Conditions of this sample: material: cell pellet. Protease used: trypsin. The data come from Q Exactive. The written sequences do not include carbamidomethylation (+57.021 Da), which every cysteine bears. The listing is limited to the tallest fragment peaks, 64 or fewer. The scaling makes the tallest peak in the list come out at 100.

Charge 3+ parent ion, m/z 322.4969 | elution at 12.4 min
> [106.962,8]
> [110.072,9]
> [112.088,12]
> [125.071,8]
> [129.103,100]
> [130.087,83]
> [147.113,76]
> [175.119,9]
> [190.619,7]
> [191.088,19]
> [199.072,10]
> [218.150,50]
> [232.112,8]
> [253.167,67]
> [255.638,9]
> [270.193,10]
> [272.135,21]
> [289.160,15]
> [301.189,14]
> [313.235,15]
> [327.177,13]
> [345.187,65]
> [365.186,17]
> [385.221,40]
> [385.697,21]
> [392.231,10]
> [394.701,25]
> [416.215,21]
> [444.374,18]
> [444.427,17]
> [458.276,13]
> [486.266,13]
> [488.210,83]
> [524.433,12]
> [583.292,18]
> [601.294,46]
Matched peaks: 112.088 -> immonium R-NH3; 129.103 -> y1-H2O; 130.087 -> y1-NH3; 147.113 -> y1; 218.150 -> y2; 253.167 -> b2-NH3; 270.193 -> b2; 272.135 -> internal RD; 301.189 -> y3-CH4SO; 365.186 -> y3; 385.221 -> b3; 416.215 -> y4-CH4SO; 458.276 -> a4; 486.266 -> b4; 488.210 -> internal RDTD; 601.294 -> b5
Best hit: IRDTDM(ox)AK
Confidence: 99%
Next best: none close
Monoisotopic mass: 964.4648 Da; Error: +4.2 ppm; Share of listed intensity explained: 68%; Cleavages seen: 6 of 7; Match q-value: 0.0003; Order not shown by the fragments: I1-R2